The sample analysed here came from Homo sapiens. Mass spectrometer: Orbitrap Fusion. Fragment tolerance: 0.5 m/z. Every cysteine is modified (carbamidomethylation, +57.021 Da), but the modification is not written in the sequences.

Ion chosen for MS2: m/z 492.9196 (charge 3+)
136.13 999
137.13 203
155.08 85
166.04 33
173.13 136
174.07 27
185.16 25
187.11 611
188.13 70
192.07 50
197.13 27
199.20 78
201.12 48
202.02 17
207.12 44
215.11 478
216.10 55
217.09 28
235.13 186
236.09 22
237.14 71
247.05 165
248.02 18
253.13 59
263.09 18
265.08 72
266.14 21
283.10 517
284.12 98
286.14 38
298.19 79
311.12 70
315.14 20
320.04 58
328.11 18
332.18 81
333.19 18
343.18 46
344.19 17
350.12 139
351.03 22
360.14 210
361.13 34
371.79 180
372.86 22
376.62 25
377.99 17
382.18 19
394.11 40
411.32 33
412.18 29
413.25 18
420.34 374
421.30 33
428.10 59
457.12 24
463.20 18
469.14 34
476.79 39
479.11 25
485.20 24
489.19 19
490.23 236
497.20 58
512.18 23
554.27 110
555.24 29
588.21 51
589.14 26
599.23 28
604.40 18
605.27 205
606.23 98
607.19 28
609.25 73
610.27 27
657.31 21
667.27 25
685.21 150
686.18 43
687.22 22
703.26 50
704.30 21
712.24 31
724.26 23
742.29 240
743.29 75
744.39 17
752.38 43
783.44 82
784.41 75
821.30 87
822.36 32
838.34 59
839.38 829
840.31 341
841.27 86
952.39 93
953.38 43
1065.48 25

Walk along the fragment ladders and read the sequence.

Neutral mass 1475.737 Da (precursor m/z 492.9196, 3+).

y ions read from the C-terminal end; the starting point is water plus a proton (19.018):
y? 155.08: +136.06 = a stretch that the mass alone does not identify
y? 286.14: +131.06 = M
y? 343.18: +57.04 = G
y? 490.23: +147.05 = F
y? 605.27: +115.04 = D
y? 742.29: +137.02 = H
y? 839.38: +97.09 = P
y? 952.39: +113.01 = L/I
y? 1065.48: +113.09 = L/I
Delta (MH+ - last y): 411.26 = a stretch that the mass alone does not identify

The steps fix [411.26 Da]LLPHDFGM[136.06 Da], where a mass stands for residues that they leave open. L is written for L/I.

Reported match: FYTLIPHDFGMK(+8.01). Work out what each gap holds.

411.26 Da is FYT, whose residues add up to 411.179.
136.06 Da is K(+8.01), whose residues add up to 136.109.
Peptide mass: 1475.736 Da (calculated).

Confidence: very high
Marked peaks:
- 155.08: y1
- 286.14: y2
- 343.18: y3
- 490.23: y4
- 605.27: y5
- 742.29: y6
- 371.79: y6^2
- 839.38: y7
- 420.34: y7^2
- 952.39: y8
- 476.79: y8^2
- 1065.48: y9
- 311.12: b2
- 821.30: y7-H2O
- 394.11: b3-H2O
- 283.10: a2
- 136.13: imm Y
- 606.23: y5 M+1
- 743.29: y6 M+1
- 840.31: y7 M+1
- 953.38: y8 M+1